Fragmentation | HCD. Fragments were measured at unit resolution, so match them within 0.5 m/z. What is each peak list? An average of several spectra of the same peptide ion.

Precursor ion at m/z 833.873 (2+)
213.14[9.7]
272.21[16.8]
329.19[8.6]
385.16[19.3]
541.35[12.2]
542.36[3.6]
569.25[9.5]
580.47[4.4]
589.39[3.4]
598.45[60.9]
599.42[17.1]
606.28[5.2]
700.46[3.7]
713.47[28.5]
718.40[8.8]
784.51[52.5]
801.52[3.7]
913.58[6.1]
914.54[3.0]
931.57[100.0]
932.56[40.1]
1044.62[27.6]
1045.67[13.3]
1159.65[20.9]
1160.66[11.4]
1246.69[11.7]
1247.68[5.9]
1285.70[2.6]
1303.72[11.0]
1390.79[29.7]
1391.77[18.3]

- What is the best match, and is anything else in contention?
  1) EM(+15.99)SGSDIFADGTPAPR 99%

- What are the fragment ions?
  272.21 y2; 541.35 y5; 542.36 y5 M+1; 598.45 y6; 599.42 y6 M+1; 606.28 b6-NH3; 713.47 y7; 718.40 b7-H2O; 784.51 y8; 913.58 y9-H2O; 931.57 y9; 932.56 y9 M+1; 1044.62 y10; 1045.67 y10 M+1; 1159.65 y11; 1160.66 y11 M+1; 1246.69 y12; 1247.68 y12 M+1; 1285.70 y13-H2O; 1303.72 y13; 1390.79 y14; 1391.77 y14 M+1

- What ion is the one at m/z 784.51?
  The ion y8 accounts for m/z 784.51: the last 8 residues (ADGTPAPR), charge 1+.

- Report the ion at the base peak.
  The m/z 931.57 peak is y9, meaning the last 9 residues (FADGTPAPR), charge 1+.

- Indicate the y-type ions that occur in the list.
  y2, y5, y6, y7, y8, y9, y10, y11, y12, y13 and y14.